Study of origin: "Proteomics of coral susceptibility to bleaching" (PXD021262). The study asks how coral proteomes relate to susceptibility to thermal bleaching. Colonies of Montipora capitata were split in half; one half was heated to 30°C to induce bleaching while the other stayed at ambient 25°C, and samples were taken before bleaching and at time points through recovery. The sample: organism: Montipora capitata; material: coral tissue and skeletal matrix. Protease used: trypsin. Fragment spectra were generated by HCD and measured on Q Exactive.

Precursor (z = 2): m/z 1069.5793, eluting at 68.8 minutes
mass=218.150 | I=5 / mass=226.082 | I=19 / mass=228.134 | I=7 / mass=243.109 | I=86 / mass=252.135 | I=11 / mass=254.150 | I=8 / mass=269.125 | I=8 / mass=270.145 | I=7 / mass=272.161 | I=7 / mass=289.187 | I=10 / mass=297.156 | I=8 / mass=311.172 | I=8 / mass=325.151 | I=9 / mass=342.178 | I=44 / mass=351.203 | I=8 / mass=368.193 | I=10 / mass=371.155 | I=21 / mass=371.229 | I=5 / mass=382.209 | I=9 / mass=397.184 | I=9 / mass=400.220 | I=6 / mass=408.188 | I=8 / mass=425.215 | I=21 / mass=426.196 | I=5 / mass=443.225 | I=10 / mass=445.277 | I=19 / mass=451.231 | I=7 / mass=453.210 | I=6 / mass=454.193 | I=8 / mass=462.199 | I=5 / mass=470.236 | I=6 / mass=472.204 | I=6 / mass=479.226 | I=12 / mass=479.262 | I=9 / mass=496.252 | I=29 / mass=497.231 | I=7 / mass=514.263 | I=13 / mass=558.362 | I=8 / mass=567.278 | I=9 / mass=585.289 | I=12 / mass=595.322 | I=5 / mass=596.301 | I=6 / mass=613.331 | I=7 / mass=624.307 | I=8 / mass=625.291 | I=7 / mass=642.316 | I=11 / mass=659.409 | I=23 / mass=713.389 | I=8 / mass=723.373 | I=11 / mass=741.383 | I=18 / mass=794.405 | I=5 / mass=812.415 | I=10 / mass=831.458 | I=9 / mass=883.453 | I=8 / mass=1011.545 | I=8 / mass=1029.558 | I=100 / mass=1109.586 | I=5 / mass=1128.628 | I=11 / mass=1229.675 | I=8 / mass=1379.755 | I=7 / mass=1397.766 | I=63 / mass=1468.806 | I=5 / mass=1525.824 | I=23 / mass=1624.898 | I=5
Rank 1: NQVTAVGAPATVPTGDTIGVAAK
Match confidence: 0.99
Modifications: none | Formula: C92H156N26O32 | Theoretical neutral mass: 2137.1379 Da | Share of listed intensity explained: 78% | Cleavages seen: 16 of 22 | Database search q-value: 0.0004 | Precursor neutral mass: 2137.144 Da
Peak identities:
ion	m/z
y2	218.150
b2-17	226.082
int. QV	228.134
b2	243.109
int. PAT-18	252.135
int. PAT	270.145
y3-17	272.161
y3	289.187
int. GAPA	297.156
b3-17	325.151
b3	342.178
int. PTGD	371.155
y4-17	371.229
int. QVTA	400.220
b4-18	425.215
b4-17	426.196
b4	443.225
y5	445.277
int. PTGDT	472.204
b5-18	496.252
b5-17	497.231
b5	514.263
y6	558.362
int. PTGDTI	585.289
b6-18	595.322
b6-17	596.301
b6	613.331
y7	659.409
b8-18	723.373
b8	741.383
y9	831.458
y11-18	1011.545
y11	1029.558
y12	1128.628
y13	1229.675
y15-18	1379.755
y15	1397.766
y16	1468.806
y17	1525.824
y18	1624.898